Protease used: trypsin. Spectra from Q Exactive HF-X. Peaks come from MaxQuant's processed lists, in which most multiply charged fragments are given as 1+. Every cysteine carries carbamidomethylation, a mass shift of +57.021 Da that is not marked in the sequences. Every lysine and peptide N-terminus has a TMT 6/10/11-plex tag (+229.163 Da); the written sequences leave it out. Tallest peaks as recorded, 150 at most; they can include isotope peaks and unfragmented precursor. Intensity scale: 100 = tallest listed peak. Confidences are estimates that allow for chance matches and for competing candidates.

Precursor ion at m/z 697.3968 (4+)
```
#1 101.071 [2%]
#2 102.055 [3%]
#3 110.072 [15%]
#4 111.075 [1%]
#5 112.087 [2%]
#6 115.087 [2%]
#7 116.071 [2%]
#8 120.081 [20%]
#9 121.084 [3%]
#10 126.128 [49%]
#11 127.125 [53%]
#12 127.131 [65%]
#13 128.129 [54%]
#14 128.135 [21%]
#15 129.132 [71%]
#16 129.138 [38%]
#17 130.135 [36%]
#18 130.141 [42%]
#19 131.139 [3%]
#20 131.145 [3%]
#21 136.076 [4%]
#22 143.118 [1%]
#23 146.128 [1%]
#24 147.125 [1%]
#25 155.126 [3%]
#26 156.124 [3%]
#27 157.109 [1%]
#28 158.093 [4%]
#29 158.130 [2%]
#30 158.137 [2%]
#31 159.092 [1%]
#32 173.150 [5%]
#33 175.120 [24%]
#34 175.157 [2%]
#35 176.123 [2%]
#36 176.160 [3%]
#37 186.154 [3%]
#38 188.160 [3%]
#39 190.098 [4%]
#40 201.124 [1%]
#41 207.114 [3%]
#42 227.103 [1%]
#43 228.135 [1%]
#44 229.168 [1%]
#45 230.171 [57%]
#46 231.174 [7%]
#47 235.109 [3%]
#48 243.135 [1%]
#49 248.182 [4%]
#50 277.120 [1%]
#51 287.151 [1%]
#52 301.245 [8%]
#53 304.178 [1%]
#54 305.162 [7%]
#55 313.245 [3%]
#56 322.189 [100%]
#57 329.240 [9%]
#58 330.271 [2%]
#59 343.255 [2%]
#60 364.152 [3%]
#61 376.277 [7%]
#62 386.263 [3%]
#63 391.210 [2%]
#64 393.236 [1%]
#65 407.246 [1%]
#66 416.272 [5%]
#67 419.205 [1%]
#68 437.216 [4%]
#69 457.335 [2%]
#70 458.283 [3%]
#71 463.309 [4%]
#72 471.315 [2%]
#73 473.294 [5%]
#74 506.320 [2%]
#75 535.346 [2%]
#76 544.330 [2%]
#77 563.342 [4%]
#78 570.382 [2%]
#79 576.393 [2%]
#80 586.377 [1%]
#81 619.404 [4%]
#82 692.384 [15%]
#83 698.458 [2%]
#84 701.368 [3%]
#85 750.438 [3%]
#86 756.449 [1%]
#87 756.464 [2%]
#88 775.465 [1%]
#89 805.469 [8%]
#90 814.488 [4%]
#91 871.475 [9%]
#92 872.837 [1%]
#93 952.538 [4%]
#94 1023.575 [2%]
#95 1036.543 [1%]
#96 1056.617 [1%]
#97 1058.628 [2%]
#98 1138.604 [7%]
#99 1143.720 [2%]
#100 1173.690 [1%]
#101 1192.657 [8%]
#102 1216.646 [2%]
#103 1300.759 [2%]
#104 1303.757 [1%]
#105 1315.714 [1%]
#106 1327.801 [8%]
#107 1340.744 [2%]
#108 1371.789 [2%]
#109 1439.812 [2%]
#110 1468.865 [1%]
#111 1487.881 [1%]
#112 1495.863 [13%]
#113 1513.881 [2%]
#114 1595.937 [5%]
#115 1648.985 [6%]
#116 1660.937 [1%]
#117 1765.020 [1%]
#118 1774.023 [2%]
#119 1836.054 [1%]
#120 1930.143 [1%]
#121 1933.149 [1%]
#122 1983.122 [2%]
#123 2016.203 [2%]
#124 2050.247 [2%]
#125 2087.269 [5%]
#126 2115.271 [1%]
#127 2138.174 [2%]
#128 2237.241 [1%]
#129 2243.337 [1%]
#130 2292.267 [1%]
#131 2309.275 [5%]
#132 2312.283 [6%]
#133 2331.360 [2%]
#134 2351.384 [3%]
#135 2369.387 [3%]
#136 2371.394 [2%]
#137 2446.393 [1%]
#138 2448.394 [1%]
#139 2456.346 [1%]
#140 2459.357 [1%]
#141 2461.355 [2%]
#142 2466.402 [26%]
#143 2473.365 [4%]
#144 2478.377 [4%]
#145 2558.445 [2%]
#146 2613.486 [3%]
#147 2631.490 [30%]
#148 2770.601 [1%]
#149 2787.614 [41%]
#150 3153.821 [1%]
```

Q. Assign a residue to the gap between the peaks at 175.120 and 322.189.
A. The two peaks differ by 147.069; this matches phenylalanine (F), residue mass 147.068.

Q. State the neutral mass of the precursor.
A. That works out to 2785.558 Da: (m/z − 1.00728) × 4.

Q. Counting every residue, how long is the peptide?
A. A total of 18 residues.

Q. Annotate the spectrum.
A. 102.055 [imm. E] | 112.087 [imm. R-NH3] | 120.081 [imm. F] | 121.084 [imm. F iso1] | 126.128 [tag reporter] | 127.125 [tag reporter] | 127.131 [tag reporter] | 128.129 [tag reporter] | 128.135 [tag reporter] | 129.132 [tag reporter] | 129.138 [tag reporter] | 130.135 [tag reporter] | 130.141 [tag reporter] | 131.139 [tag reporter] | 131.145 [tag reporter] | 157.109 [y1-H2O] | 158.093 [y1-NH3] | 175.120 [y1] | 176.123 [y1 iso1] | 207.114 [int. SF-CO] | 230.171 [cleaved tag] | 231.174 [cleaved tag iso1] | 235.109 [int. SF] | 243.135 [int. EL] | 277.120 [int. FE] | 301.245 [a1] | 304.178 [y2-H2O] | 305.162 [y2-NH3] | 322.189 [y2] | 329.240 [b1] | 364.152 [int. SFE] | 416.272 [b2] | 419.205 [y3-H2O] | 437.216 [y3] | 457.335 [int. KV] | 473.294 [int. DK] | 535.346 [a3] | 544.330 [int. ADK] | 563.342 [b3] | 692.384 [b4] | 756.449 [int. PKTAE] | 805.469 [b5] | 871.475 [int. PKTAEN(+0.98)] | 952.538 [b6] | 1023.575 [b7] | 1138.604 [b8] | 1192.657 [y8] | 1495.863 [b9] | 1648.985 [y10]

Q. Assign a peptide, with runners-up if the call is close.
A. VSFELFADKVPKTAEN(+0.98)FR [0.99]